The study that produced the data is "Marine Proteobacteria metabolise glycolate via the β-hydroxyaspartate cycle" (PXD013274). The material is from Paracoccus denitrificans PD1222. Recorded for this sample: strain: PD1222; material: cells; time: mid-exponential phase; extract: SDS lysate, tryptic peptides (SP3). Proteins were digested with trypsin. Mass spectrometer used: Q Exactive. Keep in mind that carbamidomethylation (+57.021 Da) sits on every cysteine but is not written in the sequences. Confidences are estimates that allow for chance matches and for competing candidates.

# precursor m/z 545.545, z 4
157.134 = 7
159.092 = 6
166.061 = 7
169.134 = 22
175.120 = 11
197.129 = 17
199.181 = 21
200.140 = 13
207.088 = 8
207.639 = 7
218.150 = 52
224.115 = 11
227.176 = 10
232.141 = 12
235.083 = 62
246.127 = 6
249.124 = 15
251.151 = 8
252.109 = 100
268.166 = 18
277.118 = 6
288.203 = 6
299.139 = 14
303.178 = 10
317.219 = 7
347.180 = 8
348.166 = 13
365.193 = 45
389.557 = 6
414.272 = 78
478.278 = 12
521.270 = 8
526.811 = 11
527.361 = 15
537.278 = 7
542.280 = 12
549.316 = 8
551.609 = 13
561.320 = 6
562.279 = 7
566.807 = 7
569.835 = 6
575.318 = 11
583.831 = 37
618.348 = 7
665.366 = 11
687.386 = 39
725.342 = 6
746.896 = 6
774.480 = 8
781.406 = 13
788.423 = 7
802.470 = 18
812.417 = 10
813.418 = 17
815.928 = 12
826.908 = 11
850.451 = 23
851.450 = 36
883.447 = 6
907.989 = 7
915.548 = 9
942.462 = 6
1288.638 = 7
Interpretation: NHILAGGIRPHYYCLPVAK
Reliability: high
Runners-up: none close
Molecular formula: C100H155N29O24S; Bond coverage: 11 of 18; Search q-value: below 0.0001; Protein match: Dihydroorotase (pyrC, A1BAI7)
Fragment matches: y2 (218.15), y3 (317.22), y4 (414.27), y4^2 (207.64), y5 (527.36), y6 (687.39), y7 (850.45), y14^2 (815.93), y15^2 (851.45), y16^2 (907.99), b2 (252.11), b3 (365.19), b4 (478.28), b5 (549.32), b11^2 (583.83), b11^3 (389.56), b12^2 (665.37), b13^2 (746.90), b14^2 (826.91), b14^3 (551.61), b15^2 (883.45), y2-H2O (200.14), b2-NH3 (235.08), b3-H2O (347.18), b3-NH3 (348.17), b11-NH3^2 (575.32), a2 (224.12), int PV-CO (169.13), int PV (197.13), int IL-CO (199.18), int IL (227.18), int HI (251.15), int PVA (268.17)